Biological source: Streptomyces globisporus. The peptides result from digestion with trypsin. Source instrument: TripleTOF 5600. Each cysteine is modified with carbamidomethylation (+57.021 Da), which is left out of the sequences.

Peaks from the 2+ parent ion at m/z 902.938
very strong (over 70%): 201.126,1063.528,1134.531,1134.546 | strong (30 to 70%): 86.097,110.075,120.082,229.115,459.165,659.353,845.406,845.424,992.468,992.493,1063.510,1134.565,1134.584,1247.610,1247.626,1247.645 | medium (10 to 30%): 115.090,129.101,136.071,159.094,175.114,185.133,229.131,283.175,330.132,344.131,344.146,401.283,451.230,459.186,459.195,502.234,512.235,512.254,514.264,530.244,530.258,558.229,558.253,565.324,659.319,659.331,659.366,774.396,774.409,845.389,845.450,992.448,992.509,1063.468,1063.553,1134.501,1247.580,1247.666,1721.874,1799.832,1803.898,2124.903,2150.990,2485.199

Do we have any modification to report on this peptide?
Negative.

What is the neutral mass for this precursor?
Subtract 1.00728 from the m/z and multiply the result by 2: 1803.861 Da.

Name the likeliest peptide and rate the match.
DLDDVIAAFADAAAAAER, probability 99%

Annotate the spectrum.
86.097 imm. L/I, 120.082 imm. F, 201.126 a2, 229.115 b2, 344.146 b3, 459.165 b4, 530.244 a5, 558.229 b5, 659.353 y7, 845.406 y9, 845.424 y17(2+), 992.468 y10, 1063.510 y11, 1134.546 y12, 1247.645 y13

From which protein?
Oxidoreductase (SGL43_03021, A0ABM9GWM1), residues 179 to 196 (not unique: other genes encoding it, 2).

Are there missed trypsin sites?
Zero missed sites.

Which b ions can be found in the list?
b2, b3, b4 and b5.

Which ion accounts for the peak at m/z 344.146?
Ion: b3. m/z: 344.146. Corresponds to the first 3 residues (DLD), charge 1+.